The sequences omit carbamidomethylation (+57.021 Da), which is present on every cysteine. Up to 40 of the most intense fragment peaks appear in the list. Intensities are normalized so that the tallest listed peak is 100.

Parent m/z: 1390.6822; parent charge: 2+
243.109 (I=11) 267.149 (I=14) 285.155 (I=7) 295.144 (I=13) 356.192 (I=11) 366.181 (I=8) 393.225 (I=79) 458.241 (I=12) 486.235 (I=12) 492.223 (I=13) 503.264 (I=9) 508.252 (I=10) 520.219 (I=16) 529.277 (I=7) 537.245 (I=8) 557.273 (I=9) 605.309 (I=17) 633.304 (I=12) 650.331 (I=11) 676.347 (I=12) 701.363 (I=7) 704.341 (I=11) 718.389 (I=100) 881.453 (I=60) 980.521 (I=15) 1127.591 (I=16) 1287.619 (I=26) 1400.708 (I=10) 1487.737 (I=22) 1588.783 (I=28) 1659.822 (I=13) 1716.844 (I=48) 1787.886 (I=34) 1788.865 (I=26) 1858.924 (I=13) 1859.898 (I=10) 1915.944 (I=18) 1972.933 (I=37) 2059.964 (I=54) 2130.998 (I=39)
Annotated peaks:
393.23 y3 +FAR
508.25 y4 +D
718.39 y6 +PL
881.45 y7 +Y
980.52 y8 +V
1127.59 y9 +F
1287.62 y10 +C
1400.71 y11 +L
1487.74 y12 +S
1588.78 y13 +T
1659.82 y14 +A
1716.84 y15 +G
1787.89 y16 +A
1858.92 y17 +A
1915.94 y18 +G
295.14 b2 +FF
366.18 b3 +A
537.25 b5 +GN
650.33 b6 +L
701.36 y6-NH3
520.22 b5-NH3
633.30 b6-NH3
704.34 b7-NH3
267.15 a2
243.11 AGN internal
285.16 GNL internal
356.19 AGNL internal
Leading candidate: FFAGNLASGGAAGATSLCFVYPLDFAR (firm)
PTMs: only the fixed ones | Theoretical neutral mass: 2779.3428 Da | Precursor mass error: +2.5 ppm | Explained intensity: 71% | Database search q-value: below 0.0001 | Order taken from the database: G4-N5, A7-G9, P22-L23, F25-R27

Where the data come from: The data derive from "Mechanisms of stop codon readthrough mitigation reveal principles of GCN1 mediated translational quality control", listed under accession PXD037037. Species in the dataset: Caenorhabditis elegans and Homo sapiens. The protein sample was treated with trypsin for digestion. Recorded with HCD fragmentation (instrument: Q Exactive HF).